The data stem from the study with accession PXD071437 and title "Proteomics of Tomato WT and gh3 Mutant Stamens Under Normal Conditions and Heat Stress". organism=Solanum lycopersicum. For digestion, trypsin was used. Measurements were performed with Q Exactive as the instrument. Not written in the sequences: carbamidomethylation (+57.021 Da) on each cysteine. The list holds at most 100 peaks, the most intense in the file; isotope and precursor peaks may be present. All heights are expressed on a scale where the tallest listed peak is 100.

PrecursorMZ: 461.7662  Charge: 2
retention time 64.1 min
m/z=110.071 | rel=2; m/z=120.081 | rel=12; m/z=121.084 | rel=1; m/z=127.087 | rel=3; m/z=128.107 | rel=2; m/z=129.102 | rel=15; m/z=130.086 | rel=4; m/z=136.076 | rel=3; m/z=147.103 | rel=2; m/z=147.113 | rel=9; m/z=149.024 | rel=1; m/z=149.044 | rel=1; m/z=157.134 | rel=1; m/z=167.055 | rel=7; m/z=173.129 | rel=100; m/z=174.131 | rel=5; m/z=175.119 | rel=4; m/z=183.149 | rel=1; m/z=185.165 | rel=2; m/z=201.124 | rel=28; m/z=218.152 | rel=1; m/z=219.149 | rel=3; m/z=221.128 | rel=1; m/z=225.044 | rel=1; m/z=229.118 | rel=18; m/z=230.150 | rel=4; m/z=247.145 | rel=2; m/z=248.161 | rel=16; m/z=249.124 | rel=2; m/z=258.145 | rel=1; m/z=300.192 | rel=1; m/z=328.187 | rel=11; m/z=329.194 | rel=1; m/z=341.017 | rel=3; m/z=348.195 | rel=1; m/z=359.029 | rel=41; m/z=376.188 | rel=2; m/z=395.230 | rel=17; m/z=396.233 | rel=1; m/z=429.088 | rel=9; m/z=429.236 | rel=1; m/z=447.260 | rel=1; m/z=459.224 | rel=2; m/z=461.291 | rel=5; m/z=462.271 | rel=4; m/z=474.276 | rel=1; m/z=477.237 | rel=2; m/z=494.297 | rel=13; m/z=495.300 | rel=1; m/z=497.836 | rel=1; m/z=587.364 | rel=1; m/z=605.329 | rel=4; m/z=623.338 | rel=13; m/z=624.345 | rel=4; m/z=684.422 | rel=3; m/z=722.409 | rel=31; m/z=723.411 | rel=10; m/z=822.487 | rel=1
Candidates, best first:
1) SLVEVFTK - secure
Modified residues: none
Elemental formula: C43H71N9O13
Error: +0.8 ppm
Share of listed intensity explained: 76%
Protein match: Plasma membrane ATPase (LHA4, Q96578)
Observed mass: 921.518 Da
Fragment assignments: y1 (147.113) | y2 (248.161) | y3 (395.230) | y4 (494.297) | y5 (623.338) | y6 (722.409) | b2 (201.124) | b3 (300.192) | b4 (429.236) | y1-H2O (129.102) | y1-NH3 (130.086) | y2-H2O (230.150) | y5-H2O (605.329) | a2 (173.129) | int(VF-CO) (219.149) | int(FT-CO) (221.128) | int(VE) (229.118) | int(VF) (247.145) | int(FT) (249.124) | int(VEV) (328.187) | int(VFT) (348.195) | int(EVF) (376.188) | int(EVFT) (477.237) | imm F (120.081) | imm F iso1 (121.084) | a2 iso1 (174.131) | int(VEV) iso1 (329.194) | y3 iso1 (396.233) | y4 iso1 (495.300) | y5 iso1 (624.345) | y6 iso1 (723.411)